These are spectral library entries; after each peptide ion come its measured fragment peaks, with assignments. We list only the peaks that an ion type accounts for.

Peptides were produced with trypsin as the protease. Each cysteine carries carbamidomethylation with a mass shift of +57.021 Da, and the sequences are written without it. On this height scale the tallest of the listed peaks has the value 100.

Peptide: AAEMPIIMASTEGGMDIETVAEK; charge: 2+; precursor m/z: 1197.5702
m/z: 272.1233 | I: 100 = b3
m/z: 324.2272 | I: 62 = int PII
m/z: 1467.6670 | I: 54 = y14 13C
m/z: 1149.5397 | I: 47 = y11
m/z: 143.0812 | I: 45 = b2
m/z: 147.1123 | I: 44 = y1
m/z: 347.1913 | I: 41 = y3
m/z: 1466.6637 | I: 36 = y14
m/z: 1537.7004 | I: 33 = y15
m/z: 1380.6393 | I: 29 = y13 13C
m/z: 455.2659 | I: 29 = int MPII
m/z: 726.3828 | I: 28 = b7
m/z: 547.3072 | I: 28 = y5
m/z: 526.3047 | I: 28 = int PIIMA
m/z: 1668.7437 | I: 27 = y16
m/z: 613.2995 | I: 26 = b6
m/z: 129.1022 | I: 23 = y1-H2O
m/z: 403.1628 | I: 22 = b4
m/z: 1379.6277 | I: 20 = y13
m/z: 500.2159 | I: 19 = b5
m/z: 676.3481 | I: 18 = y6
m/z: 1278.5808 | I: 17 = y12
m/z: 130.0859 | I: 17 = y1-NH3
m/z: 342.1844 | I: 14 = int MPI
m/z: 789.4317 | I: 9 = y7
m/z: 585.3037 | I: 9 = a6
Confidence: high

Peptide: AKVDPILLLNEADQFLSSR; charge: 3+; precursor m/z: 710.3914
m/z: 852.4221 | I: 100 = y7
m/z: 120.0807 | I: 98 = Imm-F
m/z: 349.1813 | I: 85 = y3
m/z: 462.2656 | I: 78 = y4
m/z: 923.4580 | I: 75 = y8
m/z: 1166.5391 | I: 69 = y10
m/z: 850.5358 | I: 68 = b8
m/z: 737.4549 | I: 62 = b7
m/z: 609.3338 | I: 56 = y5
m/z: 737.3900 | I: 54 = y6
m/z: 1052.4974 | I: 43 = y9
m/z: 175.1186 | I: 41 = y1
m/z: 228.1334 | I: 25 = int LN
m/z: 244.0920 | I: 22 = int NE
m/z: 200.1387 | I: 21 = b2
m/z: 173.1283 | I: 18 = int LS-CO
m/z: 720.3656 | I: 18 = y6-NH3
m/z: 414.2321 | I: 17 = b4
m/z: 211.1433 | I: 16 = int PI
m/z: 624.3712 | I: 15 = b6
m/z: 1149.5121 | I: 15 = y10-NH3
m/z: 183.1484 | I: 15 = int PI-CO
m/z: 183.1127 | I: 14 = b2-NH3
m/z: 201.1236 | I: 12 = int LS
Confidence: high

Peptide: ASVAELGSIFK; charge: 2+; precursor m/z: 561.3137
m/z: 864.4797 | I: 100 = y8
m/z: 240.1337 | I: 64 = b3-H2O
m/z: 551.3164 | I: 46 = y5
m/z: 664.3985 | I: 46 = y6
m/z: 129.1020 | I: 43 = y1-H2O
m/z: 294.1800 | I: 41 = y2
m/z: 793.4431 | I: 37 = y7
m/z: 147.1124 | I: 30 = y1
m/z: 159.0759 | I: 20 = b2
m/z: 171.1123 | I: 18 = int VA
m/z: 131.0812 | I: 16 = a2
m/z: 143.1176 | I: 16 = int VA-CO
m/z: 120.0807 | I: 15 = Imm-F
m/z: 258.1444 | I: 14 = b3
m/z: 130.0861 | I: 9 = y1-NH3
m/z: 329.1800 | I: 8 = b4
m/z: 201.0866 | I: 8 = int AE
m/z: 458.2229 | I: 7 = b5
m/z: 553.2964 | I: 7 = b6-H2O
m/z: 159.1124 | I: 6 = int SV-CO
m/z: 963.5475 | I: 6 = y9
m/z: 314.1694 | I: 5 = int AEL
m/z: 300.1533 | I: 5 = int VAE
m/z: 440.2115 | I: 5 = b5-H2O
m/z: 173.0920 | I: 5 = int AE-CO
m/z: 387.1852 | I: 4 = int SVAE
m/z: 173.1281 | I: 4 = int SI-CO
m/z: 201.1237 | I: 4 = int SI
m/z: 187.1071 | I: 4 = int SV
Confidence: high